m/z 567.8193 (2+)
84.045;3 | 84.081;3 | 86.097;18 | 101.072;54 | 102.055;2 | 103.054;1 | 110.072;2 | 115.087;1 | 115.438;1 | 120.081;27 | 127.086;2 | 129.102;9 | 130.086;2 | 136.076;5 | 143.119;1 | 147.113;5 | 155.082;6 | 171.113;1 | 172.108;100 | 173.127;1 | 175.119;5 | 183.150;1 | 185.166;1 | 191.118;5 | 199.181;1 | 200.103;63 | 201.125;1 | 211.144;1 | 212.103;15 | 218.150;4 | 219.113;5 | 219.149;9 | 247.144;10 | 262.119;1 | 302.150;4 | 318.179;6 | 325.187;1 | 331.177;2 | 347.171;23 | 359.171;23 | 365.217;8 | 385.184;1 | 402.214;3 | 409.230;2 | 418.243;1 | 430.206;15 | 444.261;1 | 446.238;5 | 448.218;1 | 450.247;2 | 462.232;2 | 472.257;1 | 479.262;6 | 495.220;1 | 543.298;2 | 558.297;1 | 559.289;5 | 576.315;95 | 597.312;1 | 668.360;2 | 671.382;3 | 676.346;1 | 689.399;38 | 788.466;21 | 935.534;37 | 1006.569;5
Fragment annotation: y1 +K at 147.113; y2 +A at 218.150; y3 +F at 365.217; y4 +N at 479.262; y5 +P at 576.315; y6 +L at 689.399; y7 +V at 788.466; y8 +F at 935.534; y9 +A at 1006.569; b2 +[Carbamidomethyl]-AA at 200.103; b3 +F at 347.171; b4 +V at 446.238; y1-H2O at 129.102; y1-NH3 at 130.086; y2-NH3 at 201.125; y4-NH3 at 462.232; y5-NH3 at 559.289; a1 at 101.072; a2 at 172.108; a4 at 418.243; internal LP-CO at 183.150; internal AF-CO at 191.118; internal LP at 211.144; internal PN at 212.103; internal AF at 219.113; internal FV-CO at 219.149; internal FV at 247.144; internal NF at 262.119; internal AFV at 318.179; internal LPN at 325.187; internal PNF at 359.171; internal PNFA at 430.206; internal LPNF at 472.257; K-NH3 immonium at 84.081; L/I immonium at 86.097; F immonium at 120.081
Possible peptides: {"[Carbamidomethyl]-AAFVLPNFAK": "85%", "something else": "15%"}
Formula: C55H83N13O13 | Monoisotopic mass: 1133.6233 Da | Error: +0.6 ppm | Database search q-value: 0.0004 | Protein: PABS domain-containing protein (BJF96_g7138, A0A444S2T1) | Location: 278-287 | Measured neutral mass: 1133.624 Da | Stretches of unproven order: none

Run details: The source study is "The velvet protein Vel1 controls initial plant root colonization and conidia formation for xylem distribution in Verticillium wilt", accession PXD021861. Sample source (organism): Verticillium dahliae JR2. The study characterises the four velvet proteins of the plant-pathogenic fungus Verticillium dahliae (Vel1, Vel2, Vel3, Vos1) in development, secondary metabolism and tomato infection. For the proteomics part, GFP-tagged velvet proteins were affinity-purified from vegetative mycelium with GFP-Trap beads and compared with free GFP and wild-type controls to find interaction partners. Conditions of this sample: strain: JR2; material: mycelium; medium: potato dextrose medium; time: 72 h growth; extract: GFP-Trap affinity pull-down. Enzymatic digestion was performed using trypsin. Spectra were acquired on Q Exactive HF. The software merged each recognised isotope cluster into one peak at charge 1.